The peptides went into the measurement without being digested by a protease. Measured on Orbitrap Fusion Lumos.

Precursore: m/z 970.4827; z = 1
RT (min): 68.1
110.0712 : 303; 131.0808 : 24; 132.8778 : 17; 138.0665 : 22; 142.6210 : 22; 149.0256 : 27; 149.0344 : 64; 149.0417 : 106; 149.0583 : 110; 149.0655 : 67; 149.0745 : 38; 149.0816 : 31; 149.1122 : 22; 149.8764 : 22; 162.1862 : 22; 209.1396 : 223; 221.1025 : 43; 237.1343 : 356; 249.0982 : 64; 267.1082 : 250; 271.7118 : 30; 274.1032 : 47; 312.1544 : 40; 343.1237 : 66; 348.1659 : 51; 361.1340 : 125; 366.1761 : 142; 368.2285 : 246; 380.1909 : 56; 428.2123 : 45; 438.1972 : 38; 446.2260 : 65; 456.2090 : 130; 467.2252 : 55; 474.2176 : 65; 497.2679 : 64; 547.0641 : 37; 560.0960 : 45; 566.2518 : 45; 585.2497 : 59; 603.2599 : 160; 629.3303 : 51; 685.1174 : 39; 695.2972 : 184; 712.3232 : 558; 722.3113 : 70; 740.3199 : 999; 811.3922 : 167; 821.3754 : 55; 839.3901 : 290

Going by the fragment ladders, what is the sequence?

Precursor m/z 970.4827 at 1+ works out to 969.475 Da neutral mass.

Start at 1.007 (a proton) and follow the b series from the N-terminus:
b? 274.1032: +273.0959 = a gap that fits S + W (order open)
b? 361.1340: +87.0308 = S
b? 474.2176: +113.0836 = L/I
b? 603.2599: +129.0423 = E
b? 740.3199: +137.0600 = H
b? 839.3901: +99.0702 = V
From the last b ion up to MH+ less water: 113.08 = L/I

Result: (273.0959 Da)SLEHVL, incomplete where a mass is shown. Leu and Ile weigh the same, so both are written L.

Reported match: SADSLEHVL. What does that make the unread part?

- SAD: calculated 273.096, observed 273.0959
The peptide's calculated mass is 969.477 Da.

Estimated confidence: 99%
Peak assignments: y3 368.2285 | y4 497.2679 | b3 274.1032 | b4 361.1340 | b5 474.2176 | b6 603.2599 | b7 740.3199 | b8 839.3901 | b4-H2O 343.1237 | b5-H2O 456.2090 | b6-H2O 585.2497 | b7-H2O 722.3113 | b8-H2O 821.3754 | a2 131.0808 | a5 446.2260 | a7 712.3232 | a8 811.3922 | int. HV-CO 209.1396 | int. HV 237.1343 | int. EH-H2O 249.0982 | int. EH 267.1082 | int. EHV-H2O 348.1659 | int. EHV 366.1761 | int. LEH 380.1909 | int. SLEH 467.2252 | imm. H 110.0712